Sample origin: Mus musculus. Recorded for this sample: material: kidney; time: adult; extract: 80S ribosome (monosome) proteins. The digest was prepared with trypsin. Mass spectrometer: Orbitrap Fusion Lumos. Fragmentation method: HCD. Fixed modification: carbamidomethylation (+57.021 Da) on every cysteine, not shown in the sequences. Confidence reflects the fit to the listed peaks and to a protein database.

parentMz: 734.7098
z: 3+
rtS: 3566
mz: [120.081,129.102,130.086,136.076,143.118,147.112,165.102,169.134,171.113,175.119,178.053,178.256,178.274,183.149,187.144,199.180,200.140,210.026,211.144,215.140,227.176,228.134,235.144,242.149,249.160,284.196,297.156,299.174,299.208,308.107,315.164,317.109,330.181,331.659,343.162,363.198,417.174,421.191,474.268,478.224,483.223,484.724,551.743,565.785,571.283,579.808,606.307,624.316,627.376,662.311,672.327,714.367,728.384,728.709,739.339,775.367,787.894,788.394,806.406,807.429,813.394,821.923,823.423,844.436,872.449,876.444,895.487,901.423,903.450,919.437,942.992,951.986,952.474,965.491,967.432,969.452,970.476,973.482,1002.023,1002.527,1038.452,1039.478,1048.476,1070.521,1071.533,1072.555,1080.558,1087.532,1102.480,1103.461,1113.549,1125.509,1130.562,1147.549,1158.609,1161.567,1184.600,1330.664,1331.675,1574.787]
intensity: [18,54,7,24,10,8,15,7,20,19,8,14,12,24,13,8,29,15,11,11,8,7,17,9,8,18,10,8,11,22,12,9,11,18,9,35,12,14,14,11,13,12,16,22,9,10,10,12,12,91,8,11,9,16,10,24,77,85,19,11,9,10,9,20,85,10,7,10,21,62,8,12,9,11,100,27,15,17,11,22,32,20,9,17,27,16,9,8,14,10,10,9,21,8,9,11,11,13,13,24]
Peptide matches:
1. (carb)-SGMKIGRIEDVTPIPSDSTR | 0.25
2. SGMK(carb)IGRIEDVTPIPSDSTR | 0.05
Observed mass: 2201.108 Da
Annotation, taking the likeliest candidate: y(1) +R (175.119); y(3) +ST (363.198); y(4) +D (478.224); y(6) +PS (662.311); y(6)++ (331.659); y(8) +PI (872.449); y(9) +T (973.482); y(10) +V (1072.555); y(15)++ (821.923); b(10) (1130.562); b(10)++ (565.785); b(12) +VT (1330.664); b(13)++ +P (714.367); b(10)-NH3 (1113.549); b(11)-H2O++ (606.307); precursor-H2O+++ (728.709); int. KIG (299.208); b(12) isotope (1331.675)